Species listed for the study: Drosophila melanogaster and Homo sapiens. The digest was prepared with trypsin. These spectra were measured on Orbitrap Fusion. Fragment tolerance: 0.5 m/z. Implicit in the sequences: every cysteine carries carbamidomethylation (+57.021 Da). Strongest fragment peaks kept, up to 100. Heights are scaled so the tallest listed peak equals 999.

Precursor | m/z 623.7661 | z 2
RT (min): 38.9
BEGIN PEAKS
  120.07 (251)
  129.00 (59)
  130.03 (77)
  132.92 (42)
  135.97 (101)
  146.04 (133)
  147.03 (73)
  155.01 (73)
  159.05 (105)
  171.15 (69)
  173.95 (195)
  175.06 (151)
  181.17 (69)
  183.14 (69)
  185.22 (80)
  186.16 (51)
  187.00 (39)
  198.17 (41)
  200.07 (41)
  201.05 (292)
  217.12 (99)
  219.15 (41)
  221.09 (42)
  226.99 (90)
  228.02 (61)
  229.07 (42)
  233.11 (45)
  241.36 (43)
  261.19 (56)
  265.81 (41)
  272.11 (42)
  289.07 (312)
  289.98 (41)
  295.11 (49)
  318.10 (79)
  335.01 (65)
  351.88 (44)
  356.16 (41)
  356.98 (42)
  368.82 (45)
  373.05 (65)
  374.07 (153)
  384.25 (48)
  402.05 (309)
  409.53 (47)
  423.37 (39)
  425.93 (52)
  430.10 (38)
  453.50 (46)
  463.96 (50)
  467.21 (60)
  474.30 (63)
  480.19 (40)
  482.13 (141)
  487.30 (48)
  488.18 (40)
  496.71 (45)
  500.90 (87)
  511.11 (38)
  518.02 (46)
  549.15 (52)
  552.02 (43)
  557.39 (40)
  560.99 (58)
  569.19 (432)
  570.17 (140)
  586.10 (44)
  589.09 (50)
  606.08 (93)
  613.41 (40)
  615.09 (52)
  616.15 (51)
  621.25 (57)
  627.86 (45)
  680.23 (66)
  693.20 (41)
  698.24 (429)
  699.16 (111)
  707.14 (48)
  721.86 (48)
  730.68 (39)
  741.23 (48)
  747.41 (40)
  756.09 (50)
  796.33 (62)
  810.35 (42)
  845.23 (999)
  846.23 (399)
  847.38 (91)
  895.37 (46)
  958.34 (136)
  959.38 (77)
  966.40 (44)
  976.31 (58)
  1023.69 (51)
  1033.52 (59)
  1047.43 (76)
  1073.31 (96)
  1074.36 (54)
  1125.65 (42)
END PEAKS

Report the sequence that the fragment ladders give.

Neutral precursor mass: 1245.518 Da, from m/z 623.7661 at charge 2+.

Reading from the C-terminal end, the y series starts at water plus a proton (19.018):
y1 175.06: +156.04 = R
y2 335.01: +159.95 = C(+57.02)
y3 482.13: +147.12 = F
y4 569.19: +87.06 = S
y5 698.24: +129.05 = E
y6 845.23: +146.99 = F
y7 958.34: +113.11 = L/I
y8 1073.31: +114.97 = D
Between the last y ion and the whole peptide (MH+): 173.21 = an unread stretch

b ladder, starting at 1.007 for a proton, read from the N-terminus:
b? 173.95: +172.94 = an unread stretch
b? 289.07: +115.12 = D
b? 402.05: +112.98 = L/I
b? 549.15: +147.10 = F

Together the steps give [172.94]DLFESFCR, with each open stretch written as its mass. L = Leu or Ile.

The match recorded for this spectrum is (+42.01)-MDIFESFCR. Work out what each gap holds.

172.94 Da is (+42.01)-M, whose residues add up to 173.051.
Total: 1245.516 Da calculated, 1245.518 Da from the precursor.

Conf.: 99%
Peak assignments: y6+ 845.23, y4+ 569.19, y5+ 698.24, y6+ 13C 846.23, b2+ 289.07, b3+ 402.05, imm F 120.07, b1+ 173.95, a3+ 374.07, y1+ 175.06, y3+ 482.13, y4+ 13C 570.17, y7+ 958.34, a1+ 146.04, y5+ 13C 699.16, y8+ 1073.31, y7+ 13C 959.38, y5-H2O+ 680.23, y2+ 335.01, y8+ 13C 1074.36, b4+ 549.15